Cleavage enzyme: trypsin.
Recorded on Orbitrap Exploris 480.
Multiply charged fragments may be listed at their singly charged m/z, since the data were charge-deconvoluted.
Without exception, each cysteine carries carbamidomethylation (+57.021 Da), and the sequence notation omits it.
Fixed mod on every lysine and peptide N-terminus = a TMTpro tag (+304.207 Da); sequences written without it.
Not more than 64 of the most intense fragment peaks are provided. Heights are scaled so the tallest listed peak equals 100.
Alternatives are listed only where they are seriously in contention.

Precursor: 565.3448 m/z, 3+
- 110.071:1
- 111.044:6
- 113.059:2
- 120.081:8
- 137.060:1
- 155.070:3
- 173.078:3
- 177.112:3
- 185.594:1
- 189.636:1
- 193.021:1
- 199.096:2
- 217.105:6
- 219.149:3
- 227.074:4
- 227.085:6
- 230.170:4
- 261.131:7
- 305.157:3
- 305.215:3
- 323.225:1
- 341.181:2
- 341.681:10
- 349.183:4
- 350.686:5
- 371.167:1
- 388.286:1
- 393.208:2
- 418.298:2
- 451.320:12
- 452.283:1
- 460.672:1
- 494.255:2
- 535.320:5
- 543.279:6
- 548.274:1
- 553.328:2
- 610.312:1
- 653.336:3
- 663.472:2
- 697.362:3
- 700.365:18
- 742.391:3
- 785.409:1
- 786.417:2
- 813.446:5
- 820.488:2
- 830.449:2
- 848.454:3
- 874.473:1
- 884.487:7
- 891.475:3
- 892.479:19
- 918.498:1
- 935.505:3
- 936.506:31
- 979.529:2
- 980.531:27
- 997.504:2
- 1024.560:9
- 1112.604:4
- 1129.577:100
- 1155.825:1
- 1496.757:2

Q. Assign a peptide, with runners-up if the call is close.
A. FTM(+15.99)LAFVIK (99%)

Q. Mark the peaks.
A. imm(F) = 120.081, whole tag = 305.215, y1 = 451.320, b1 = 452.283, b2-H2O = 535.320, b2 = 553.328, y3 = 663.472, b3 = 700.365, b4 = 813.446, b5-CH4SO = 820.488, b5 = 884.487, b7-H2O = 1112.604